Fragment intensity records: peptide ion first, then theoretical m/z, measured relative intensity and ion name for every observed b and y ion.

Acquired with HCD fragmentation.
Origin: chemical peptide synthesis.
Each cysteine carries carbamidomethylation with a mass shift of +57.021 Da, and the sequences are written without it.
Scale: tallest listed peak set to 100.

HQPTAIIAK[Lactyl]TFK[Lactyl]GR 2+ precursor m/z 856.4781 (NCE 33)
175.119 [13] = y1 / 232.140 [2] = y2
266.125 [48] = b2 / 680.373 [10] = y5
880.489 [4] = y6 / 951.526 [9] = y7
1064.610 [9] = y8 / 1177.694 [5] = y9
1248.731 [3] = y10 / 1349.779 [5] = y11
1446.832 [100] = y12 / 1574.890 [3] = y13

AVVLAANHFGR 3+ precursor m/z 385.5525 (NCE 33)
171.113 [47] = b2 / 175.119 [25] = y1
232.140 [19] = y2 / 258.638 [29] = y4^2+
270.181 [6] = b3 / 315.659 [17] = y5^2+
351.178 [20] = y6^2+ / 379.209 [48] = y3
386.696 [46] = y7^2+ / 443.238 [15] = y8^2+
492.772 [1] = y9^2+ / 516.268 [38] = y4
630.311 [36] = y5 / 701.348 [56] = y6
772.385 [100] = y7 / 885.469 [17] = y8

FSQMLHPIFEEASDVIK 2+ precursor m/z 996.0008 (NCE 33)
147.113 [46] = y1 / 260.197 [39] = y2
363.166 [46] = b3 / 494.207 [21] = b4
607.291 [25] = b5 / 744.350 [51] = b6
1101.555 [13] = b9 / 1150.599 [16] = y10
1247.652 [100] = y11 / 1384.711 [39] = y12
1632.736 [30] = b14 / 1731.805 [14] = b15

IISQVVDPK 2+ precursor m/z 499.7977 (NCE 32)
147.113 [98] = y1 / 227.175 [27] = b2
244.166 [100] = y2 / 314.207 [8] = b3
442.266 [9] = b4 / 458.261 [7] = y4
541.334 [13] = b5 / 557.329 [9] = y5
685.388 [4] = y6 / 755.430 [35] = b7
772.420 [75] = y7 / 852.483 [12] = b8
885.504 [10] = y8